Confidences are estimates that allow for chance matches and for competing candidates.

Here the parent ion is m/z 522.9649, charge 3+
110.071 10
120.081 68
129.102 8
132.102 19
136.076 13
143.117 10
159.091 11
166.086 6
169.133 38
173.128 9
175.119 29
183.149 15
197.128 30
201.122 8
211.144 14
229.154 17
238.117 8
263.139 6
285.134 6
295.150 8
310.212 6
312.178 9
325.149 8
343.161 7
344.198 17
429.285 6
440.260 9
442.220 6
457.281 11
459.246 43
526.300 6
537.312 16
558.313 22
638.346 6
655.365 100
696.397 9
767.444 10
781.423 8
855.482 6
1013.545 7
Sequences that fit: {"LPVFPSASLPVFHR": "firm"}
Modifications: none; Mass error: +0.7 ppm; Bonds covered: 10 of 13; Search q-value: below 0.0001; Precursor neutral mass: 1565.873 Da
Peak assignments: 655.365: y5, 120.081: imm. F, 459.246: y3, 169.133: PV-28 internal, 197.128: PV internal, 175.119: y1, 558.313: y4, 344.198: PVF internal, 183.149: a2, 211.144: b2, 457.281: b4, 110.071: imm. H, 173.128: SL-28 internal, 312.178: y2, 781.423: b8-18, 295.150: y2-17, 201.122: SL internal, 343.161: PSAS internal, 1013.545: y9, 442.220: y3-17, 310.212: b3, 855.482: y7, 429.285: a4, 285.134: FH internal

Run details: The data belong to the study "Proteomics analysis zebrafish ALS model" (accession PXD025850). Organism(s): Danio rerio. Sample conditions: material: whole larvae; time: 6 days post fertilization. Digestion: trypsin. Acquisition instrument: Q Exactive.